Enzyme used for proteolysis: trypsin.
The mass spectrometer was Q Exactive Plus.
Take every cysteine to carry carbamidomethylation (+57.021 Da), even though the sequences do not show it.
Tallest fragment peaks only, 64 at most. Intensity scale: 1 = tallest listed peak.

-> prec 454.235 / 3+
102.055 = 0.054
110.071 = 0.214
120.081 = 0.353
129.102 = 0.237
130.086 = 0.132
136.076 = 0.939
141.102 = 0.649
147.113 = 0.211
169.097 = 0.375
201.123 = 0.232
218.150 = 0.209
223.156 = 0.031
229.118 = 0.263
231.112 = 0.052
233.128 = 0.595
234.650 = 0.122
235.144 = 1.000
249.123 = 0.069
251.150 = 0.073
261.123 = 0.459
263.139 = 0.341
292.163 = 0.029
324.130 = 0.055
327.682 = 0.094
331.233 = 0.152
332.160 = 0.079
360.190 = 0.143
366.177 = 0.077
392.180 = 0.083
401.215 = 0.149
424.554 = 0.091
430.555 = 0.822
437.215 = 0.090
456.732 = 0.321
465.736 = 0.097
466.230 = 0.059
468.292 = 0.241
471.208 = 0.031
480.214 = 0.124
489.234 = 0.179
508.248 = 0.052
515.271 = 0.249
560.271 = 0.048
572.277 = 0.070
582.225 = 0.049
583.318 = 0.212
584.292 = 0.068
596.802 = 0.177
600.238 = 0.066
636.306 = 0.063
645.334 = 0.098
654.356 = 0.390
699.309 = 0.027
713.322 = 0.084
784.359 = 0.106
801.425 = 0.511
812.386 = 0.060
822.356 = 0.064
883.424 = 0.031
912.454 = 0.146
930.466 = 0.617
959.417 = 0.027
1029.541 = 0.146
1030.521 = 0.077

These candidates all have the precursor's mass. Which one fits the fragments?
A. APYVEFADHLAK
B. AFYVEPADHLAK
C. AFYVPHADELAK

Option A, APYVEFADHLAK. b and y ions matched in the spectrum: 21 for A, 11 for B and 5 for C.

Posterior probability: 99%
Peak assignments:
m/z 147.113: y1+
m/z 218.150: y2+
m/z 331.233: y3+
m/z 468.292: y4+
m/z 234.650: y4++
m/z 583.318: y5+
m/z 292.163: y5++
m/z 654.356: y6+
m/z 327.682: y6++
m/z 801.425: y7+
m/z 401.215: y7++
m/z 930.466: y8+
m/z 465.736: y8++
m/z 1029.541: y9+
m/z 515.271: y9++
m/z 596.802: y10++
m/z 645.334: y11++
m/z 430.555: y11+++
m/z 169.097: b2+
m/z 332.160: b3+
m/z 560.271: b5+
m/z 572.277: b10++
m/z 129.102: y1-H2O+
m/z 130.086: y1-NH3+
m/z 201.123: y2-NH3+
m/z 912.454: y8-H2O+
m/z 456.732: y8-H2O++
m/z 141.102: a2+
m/z 223.156: int. HL-CO
m/z 229.118: int. VE
m/z 233.128: int. PY-CO
m/z 235.144: int. YV-CO
m/z 251.150: int. HL
m/z 261.123: int. PY
m/z 263.139: int. YV
m/z 324.130: int. ADH
m/z 360.190: int. PYV
m/z 366.177: int. DHL
m/z 392.180: int. YVE
m/z 437.215: int. ADHL
m/z 489.234: int. PYVE
m/z 636.306: int. PYVEF
m/z 102.055: E immonium
m/z 110.071: H immonium
m/z 120.081: F immonium
m/z 136.076: Y immonium